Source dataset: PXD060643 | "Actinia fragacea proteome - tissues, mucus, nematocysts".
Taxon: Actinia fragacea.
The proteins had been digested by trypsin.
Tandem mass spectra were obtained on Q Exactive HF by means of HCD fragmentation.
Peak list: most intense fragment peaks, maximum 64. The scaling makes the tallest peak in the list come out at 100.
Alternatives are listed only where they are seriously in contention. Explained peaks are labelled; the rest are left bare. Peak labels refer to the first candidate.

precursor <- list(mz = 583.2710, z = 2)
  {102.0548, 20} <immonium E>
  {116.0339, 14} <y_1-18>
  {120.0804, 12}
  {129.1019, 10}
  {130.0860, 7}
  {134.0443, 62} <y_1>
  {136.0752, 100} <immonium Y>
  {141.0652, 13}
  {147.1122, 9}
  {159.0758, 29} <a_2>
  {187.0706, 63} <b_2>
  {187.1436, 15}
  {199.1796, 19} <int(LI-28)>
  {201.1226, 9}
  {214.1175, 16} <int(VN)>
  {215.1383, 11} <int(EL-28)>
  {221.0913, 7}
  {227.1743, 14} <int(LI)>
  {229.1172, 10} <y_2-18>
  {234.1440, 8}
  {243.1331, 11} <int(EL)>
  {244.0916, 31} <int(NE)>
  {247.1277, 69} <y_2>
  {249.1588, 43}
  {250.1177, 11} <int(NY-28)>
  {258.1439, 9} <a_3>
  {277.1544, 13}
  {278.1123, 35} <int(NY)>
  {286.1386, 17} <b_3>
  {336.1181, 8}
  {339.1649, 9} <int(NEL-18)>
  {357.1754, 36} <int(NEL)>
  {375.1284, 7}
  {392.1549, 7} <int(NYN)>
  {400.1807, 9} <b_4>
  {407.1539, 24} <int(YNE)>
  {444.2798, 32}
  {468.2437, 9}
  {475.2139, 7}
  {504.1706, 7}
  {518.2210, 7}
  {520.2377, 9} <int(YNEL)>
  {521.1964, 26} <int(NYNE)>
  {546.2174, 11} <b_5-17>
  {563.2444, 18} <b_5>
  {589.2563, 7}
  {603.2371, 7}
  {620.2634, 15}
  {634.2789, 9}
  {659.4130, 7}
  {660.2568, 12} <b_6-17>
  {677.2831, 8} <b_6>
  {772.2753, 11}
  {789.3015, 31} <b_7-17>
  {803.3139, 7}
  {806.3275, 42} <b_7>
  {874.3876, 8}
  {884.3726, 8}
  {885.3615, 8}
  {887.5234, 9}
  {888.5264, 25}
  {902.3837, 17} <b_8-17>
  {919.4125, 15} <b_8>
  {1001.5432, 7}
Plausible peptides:
#1 GEVNYNELID - 99%
PTMs: none
Calculated mass: 1164.5299 Da
Error: -2.1 ppm
Cleavages seen: 8 of 9
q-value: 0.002
Source protein: Myosin-2 essential light chain-like (LOC116306524, A0A6P8J4P7)
Protein positions: 134-143
Termini: one end was not made by the enzyme